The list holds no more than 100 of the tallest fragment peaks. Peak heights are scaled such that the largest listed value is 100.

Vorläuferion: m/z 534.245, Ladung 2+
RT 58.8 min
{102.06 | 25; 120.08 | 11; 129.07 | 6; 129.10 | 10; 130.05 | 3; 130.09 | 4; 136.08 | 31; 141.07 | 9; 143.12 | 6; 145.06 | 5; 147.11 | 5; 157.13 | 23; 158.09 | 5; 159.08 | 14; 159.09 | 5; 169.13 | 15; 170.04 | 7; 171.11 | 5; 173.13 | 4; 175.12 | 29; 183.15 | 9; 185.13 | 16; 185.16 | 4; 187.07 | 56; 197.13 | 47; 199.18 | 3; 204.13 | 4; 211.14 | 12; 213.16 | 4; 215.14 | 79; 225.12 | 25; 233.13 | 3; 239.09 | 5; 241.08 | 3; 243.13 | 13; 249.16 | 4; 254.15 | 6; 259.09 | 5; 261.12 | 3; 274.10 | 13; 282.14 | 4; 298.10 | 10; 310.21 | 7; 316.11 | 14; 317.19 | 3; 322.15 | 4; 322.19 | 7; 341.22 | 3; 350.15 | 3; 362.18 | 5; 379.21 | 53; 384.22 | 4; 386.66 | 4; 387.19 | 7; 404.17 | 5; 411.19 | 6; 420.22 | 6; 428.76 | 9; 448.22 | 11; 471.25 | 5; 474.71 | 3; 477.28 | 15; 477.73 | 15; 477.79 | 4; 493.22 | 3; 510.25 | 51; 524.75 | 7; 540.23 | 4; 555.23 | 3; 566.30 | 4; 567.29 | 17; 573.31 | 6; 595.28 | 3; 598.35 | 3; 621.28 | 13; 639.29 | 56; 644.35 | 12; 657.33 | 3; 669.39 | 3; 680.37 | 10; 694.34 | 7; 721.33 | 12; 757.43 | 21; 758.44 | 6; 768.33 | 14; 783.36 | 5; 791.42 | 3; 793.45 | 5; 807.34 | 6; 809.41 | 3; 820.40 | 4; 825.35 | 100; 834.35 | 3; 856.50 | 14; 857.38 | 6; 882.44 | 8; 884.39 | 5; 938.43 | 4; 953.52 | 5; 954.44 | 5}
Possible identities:
  ELGEEMGFR (confident)
PTMs: none
Elemental formula: C45H70N12O16S
Share of listed intensity explained: 53%
Bond coverage: 7 of 8
Protein's organism: Marchantia polymorpha
Neutral mass: 1066.475 Da
Order taken from the database: E1-L2
Marked peaks: 102.06 (a(1)), 120.08 (F immonium), 143.12 (internal-LG-CO), 158.09 (y(1)-NH3), 159.08 (internal-GE-CO), 171.11 (internal-LG), 175.12 (y(1)), 187.07 (internal-GE), 215.14 (a(2)), 225.12 (b(2)-H2O), 241.08 (internal-EE-H2O), 243.13 (b(2)), 259.09 (internal-EE), 282.14 (b(3)-H2O), 298.10 (internal-GEE-H2O), 316.11 (internal-GEE), 322.19 (y(2)), 362.18 (y(3)-NH3), 379.21 (y(3)), 404.17 (y(7)-H2O++), 411.19 (b(4)-H2O), 493.22 (y(4)-NH3), 510.25 (y(4)), 540.23 (b(5)-H2O), 621.28 (y(5)-H2O), 639.29 (y(5)), 768.33 (y(6)), 807.34 (y(7)-H2O), 825.35 (y(7))

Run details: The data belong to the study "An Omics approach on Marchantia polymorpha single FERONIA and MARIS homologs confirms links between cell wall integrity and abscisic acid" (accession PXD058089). Sample: Marchantia polymorpha. Conditions of this sample: run type: fraction series; material: thallus with rhizoids; pooled conditions: Tak-1, Tak-2, Mpfer-1, Mpmri-1; extract: strong cation exchange fractionation; fraction: SCX fraction 7. The enzyme used for digestion was trypsin. Note that the data were acquired on Q Exactive Plus with HCD fragmentation.